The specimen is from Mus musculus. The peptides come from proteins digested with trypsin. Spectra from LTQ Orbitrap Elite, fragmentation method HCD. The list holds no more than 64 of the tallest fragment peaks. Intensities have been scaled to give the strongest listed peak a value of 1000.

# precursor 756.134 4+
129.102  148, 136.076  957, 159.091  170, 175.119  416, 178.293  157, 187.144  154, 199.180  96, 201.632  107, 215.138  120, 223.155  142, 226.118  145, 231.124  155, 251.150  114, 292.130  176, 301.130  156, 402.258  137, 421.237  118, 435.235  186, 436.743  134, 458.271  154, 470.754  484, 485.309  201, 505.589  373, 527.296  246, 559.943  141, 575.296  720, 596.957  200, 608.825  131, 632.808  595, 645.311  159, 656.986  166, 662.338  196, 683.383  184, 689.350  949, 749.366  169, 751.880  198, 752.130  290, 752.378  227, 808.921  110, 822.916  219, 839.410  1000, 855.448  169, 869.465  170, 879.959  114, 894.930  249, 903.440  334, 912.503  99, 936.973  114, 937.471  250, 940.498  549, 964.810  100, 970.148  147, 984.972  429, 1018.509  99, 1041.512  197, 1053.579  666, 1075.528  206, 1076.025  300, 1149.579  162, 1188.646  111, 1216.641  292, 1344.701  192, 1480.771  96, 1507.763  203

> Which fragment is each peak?
y1 +R (175.119) | y3 +AR (402.258) | y3(2+) (201.632) | y5 +ME (662.338) | y7(2+) +PL (436.743) | y9 +YN (1149.579) | y9(2+) (575.296) | y10(2+) +D (632.808) | y11(2+) +I (689.350) | y12(3+) +H (505.589) | y13(2+) +Y (839.410) | y13(3+) (559.943) | y14(2+) +Q (903.440) | y15(2+) +Y (984.972) | y15(3+) (656.986) | y16(2+) +L (1041.512) | y23(3+) (970.148) | b2 +LT (215.138) | b4 +SR (458.271) | b6 +PQ (683.383) | b7 +W (869.465) | b7(2+) (435.235) | b8 +A (940.498) | b8(2+) (470.754) | b9 +L (1053.579) | b9(2+) (527.296) | b10 +Y (1216.641) | b10(2+) (608.825) | b11 +Q (1344.701) | b12 +Y (1507.763) | b13(2+) +H (822.916) | b15(2+) +ID (936.973) | b16(2+) +Y (1018.509) | b17(2+) +N (1075.528) | y5-17 (645.311) | y7-17 (855.448) | y12-17(2+) (749.366) | y14-17(2+) (894.930) | a2 (187.144) | a8 (912.503) | a10 (1188.646) | prec-17(4+) (751.880) | HI-28 internal (223.155) | PQ internal (226.118) | HI internal (251.150) | YQ internal (292.130) | YH internal (301.130) | imm Y (136.076) | imm W (159.091) | prec-17(4+) 13C (752.130) | prec-17(4+) 13C2 (752.378) | b15(2+) 13C (937.471) | b17(2+) 13C (1076.025)

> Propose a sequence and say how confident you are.
LTSRPQWALYQYHIDYNPLMEARR, secure, 99%